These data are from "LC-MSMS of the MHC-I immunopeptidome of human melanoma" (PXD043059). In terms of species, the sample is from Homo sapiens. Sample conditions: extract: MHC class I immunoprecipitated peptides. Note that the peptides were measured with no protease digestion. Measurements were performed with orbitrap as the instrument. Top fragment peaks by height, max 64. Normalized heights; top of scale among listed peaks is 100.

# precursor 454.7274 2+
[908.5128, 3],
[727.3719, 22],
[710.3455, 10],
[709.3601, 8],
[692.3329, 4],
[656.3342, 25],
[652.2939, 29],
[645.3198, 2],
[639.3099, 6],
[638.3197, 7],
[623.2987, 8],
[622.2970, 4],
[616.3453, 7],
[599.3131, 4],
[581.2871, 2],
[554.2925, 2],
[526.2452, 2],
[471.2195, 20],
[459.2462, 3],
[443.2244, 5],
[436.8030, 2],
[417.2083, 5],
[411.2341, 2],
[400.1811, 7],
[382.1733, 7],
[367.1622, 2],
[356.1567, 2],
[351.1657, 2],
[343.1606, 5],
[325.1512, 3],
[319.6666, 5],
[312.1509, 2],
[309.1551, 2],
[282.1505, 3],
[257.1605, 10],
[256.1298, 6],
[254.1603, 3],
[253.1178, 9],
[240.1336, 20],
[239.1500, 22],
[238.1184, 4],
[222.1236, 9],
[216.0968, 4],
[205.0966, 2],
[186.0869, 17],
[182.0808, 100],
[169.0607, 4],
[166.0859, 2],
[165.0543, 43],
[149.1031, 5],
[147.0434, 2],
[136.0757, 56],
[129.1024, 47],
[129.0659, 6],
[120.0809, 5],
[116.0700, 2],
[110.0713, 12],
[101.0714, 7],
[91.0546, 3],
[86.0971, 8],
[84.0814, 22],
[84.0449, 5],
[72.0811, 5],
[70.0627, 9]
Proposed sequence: KQPGTSGAY (secure, 99%)
Modified residues: none | Chemical formula: C39H61N11O14 | Explained intensity: 63% | Bond coverage: 5 of 8 | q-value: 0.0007 | Source protein: Mediator of RNA polymerase II transcription subunit 14 (MED14, O60244) | Location: 1011-1019 | Observed mass: 907.440 Da
Peak labels: 84.0449: imm. Q-NH3, 84.0814: imm. K-NH3, 101.0714: imm. Q, 129.0659: internal GA, 136.0757: imm. Y, 182.0808: y1, 216.0968: internal SGA, 238.1184: internal PGT-H2O, 239.1500: b2-H2O, 240.1336: b2-NH3, 253.1178: y2, 256.1298: internal PGT, 257.1605: b2, 319.6666: b7-H2O^2+, 343.1606: internal PGTS, 400.1811: internal PGTSG, 411.2341: b4, 471.2195: internal PGTSGA, 599.3131: b6, 638.3197: b7-H2O, 639.3099: b7-NH3, 652.2939: y7, 656.3342: b7, 709.3601: b8-H2O, 710.3455: b8-NH3, 727.3719: b8